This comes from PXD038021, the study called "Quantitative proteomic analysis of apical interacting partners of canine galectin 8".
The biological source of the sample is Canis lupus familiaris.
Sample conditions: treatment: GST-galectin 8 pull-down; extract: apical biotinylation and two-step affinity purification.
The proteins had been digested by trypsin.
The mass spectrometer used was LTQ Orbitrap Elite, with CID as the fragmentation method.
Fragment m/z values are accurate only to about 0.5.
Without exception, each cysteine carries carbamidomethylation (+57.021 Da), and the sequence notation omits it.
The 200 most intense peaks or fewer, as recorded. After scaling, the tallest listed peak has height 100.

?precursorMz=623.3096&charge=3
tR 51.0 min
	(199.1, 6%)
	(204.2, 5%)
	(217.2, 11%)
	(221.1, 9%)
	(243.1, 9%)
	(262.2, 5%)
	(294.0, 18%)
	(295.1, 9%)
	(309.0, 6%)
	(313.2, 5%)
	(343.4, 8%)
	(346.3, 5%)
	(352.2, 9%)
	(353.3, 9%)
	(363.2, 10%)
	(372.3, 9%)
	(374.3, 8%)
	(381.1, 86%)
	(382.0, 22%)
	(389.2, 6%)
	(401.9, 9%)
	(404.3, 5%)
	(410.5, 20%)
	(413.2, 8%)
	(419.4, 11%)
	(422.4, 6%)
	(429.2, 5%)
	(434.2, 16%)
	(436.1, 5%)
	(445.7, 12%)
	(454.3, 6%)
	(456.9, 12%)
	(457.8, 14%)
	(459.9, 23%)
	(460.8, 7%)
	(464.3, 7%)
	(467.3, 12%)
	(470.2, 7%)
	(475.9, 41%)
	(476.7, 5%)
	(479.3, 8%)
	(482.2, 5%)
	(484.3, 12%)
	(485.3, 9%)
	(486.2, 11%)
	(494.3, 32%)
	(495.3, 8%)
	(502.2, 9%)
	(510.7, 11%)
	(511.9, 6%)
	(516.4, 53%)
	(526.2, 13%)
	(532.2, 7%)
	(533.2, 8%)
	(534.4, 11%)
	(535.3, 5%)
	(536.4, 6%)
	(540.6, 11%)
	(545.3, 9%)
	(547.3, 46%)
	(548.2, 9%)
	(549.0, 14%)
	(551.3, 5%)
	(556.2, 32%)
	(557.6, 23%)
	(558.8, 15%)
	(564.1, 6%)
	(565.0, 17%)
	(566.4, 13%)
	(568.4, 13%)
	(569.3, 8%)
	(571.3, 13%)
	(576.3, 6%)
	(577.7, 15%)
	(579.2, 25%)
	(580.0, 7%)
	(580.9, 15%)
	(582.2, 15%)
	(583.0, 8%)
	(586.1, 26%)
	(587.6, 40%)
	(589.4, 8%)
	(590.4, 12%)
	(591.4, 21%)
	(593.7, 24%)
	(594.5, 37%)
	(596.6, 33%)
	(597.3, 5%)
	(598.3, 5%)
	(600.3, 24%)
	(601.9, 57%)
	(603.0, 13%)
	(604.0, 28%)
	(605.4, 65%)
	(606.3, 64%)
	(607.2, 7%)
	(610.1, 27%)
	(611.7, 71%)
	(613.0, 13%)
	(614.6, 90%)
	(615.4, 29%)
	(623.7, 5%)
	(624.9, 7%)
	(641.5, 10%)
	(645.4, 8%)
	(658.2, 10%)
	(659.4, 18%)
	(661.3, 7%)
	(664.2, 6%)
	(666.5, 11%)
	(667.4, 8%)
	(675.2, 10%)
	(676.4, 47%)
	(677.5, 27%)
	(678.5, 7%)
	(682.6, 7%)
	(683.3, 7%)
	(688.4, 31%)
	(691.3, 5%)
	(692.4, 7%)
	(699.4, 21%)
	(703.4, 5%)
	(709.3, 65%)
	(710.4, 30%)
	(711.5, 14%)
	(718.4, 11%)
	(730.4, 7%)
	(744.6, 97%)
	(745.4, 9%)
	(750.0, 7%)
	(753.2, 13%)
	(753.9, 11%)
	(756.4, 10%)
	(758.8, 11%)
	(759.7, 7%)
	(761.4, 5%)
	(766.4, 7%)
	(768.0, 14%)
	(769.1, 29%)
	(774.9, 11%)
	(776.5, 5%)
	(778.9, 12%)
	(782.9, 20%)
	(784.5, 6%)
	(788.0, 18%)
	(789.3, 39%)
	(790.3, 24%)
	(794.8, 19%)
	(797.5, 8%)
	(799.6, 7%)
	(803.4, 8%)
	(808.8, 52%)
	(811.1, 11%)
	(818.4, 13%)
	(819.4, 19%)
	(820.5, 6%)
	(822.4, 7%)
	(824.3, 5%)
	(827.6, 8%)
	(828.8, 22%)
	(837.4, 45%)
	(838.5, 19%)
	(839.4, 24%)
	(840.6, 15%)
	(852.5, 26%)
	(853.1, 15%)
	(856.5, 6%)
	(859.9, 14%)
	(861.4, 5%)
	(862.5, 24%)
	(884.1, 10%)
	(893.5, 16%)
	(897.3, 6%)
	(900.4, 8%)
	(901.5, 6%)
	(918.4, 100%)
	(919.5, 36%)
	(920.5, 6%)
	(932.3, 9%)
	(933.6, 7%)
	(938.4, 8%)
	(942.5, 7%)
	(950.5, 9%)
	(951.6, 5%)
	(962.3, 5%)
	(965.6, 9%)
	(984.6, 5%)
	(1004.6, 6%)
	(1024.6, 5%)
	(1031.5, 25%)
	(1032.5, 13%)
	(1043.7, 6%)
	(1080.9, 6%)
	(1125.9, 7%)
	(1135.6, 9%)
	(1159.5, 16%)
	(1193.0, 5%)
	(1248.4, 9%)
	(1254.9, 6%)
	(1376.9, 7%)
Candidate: TM[Oxidation]QGLEIELQSQLSM[Oxidation]K
Reliability: 99%
Mods: oxidation on M2 and oxidation on M15
Molecular formula: C77H134N20O29S2
Calculated monoisotopic mass: 1866.9067 Da
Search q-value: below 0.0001
Neutral mass: 1866.907 Da
Order taken from the database: M2-G4, S11-Q12
Explained peaks:
221.1 → a2
363.2 → y3-H2O
381.1 → y3
382.0 → y3 M+1
434.2 → b4
459.9 → b8++
475.9 → y8++
494.3 → y4
495.3 → y4 M+1
516.4 → b9++
547.3 → b5
548.2 → b5 M+1
596.6 → y10++
605.4 → y5-NH3
661.3 → y11++
676.4 → b6
677.5 → b6 M+1
692.4 → y6-NH3
709.3 → y6
710.4 → y6 M+1
744.6 → b13++
788.0 → b14++
789.3 → b7
790.3 → b7 M+1
819.4 → y7-H2O
837.4 → y7
838.5 → y7 M+1
861.4 → b15++
884.1 → y15++
918.4 → b8
919.5 → b8 M+1
950.5 → y8
951.6 → y8 M+1
1031.5 → b9
1032.5 → b9 M+1